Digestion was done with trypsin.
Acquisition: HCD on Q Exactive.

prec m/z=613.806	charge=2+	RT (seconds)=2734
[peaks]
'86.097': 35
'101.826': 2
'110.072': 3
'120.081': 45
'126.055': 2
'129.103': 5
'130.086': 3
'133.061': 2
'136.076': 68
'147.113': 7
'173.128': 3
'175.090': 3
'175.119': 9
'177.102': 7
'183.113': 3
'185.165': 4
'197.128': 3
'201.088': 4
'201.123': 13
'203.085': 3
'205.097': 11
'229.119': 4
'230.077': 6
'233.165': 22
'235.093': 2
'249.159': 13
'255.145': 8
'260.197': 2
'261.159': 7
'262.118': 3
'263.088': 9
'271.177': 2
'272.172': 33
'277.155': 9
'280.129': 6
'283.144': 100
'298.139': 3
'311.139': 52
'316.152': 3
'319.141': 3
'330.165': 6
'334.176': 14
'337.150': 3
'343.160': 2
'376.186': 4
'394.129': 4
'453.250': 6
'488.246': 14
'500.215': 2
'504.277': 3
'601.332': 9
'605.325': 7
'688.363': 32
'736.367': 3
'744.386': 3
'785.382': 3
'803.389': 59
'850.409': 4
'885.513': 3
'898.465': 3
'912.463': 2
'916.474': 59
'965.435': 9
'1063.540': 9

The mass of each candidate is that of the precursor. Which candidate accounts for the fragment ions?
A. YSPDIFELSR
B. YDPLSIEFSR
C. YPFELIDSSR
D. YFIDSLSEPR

D, which is YFIDSLSEPR. Matched b and y ions per candidate: 3 for A, 2 for B, 2 for C and 9 for D.

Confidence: confident, 99%
Peak identities: 86.097: imm(L/I), 120.081: imm(F), 136.076: imm(Y), 173.128: internal SL-CO, 175.119: y_1, 183.113: internal SL-H2O, 201.123: internal SL, 229.119: internal ID, 233.165: internal FI-CO, 255.145: y_2-NH3, 261.159: internal FI, 272.172: y_2, 283.144: a_2, 298.139: internal IDS-H2O, 311.139: b_2, 316.152: internal IDS, 330.165: internal LSE, 376.186: internal FID, 488.246: y_4, 601.332: y_5, 688.363: y_6, 785.382: y_7-H2O, 803.389: y_7, 898.465: y_8-H2O, 916.474: y_8, 1063.540: y_9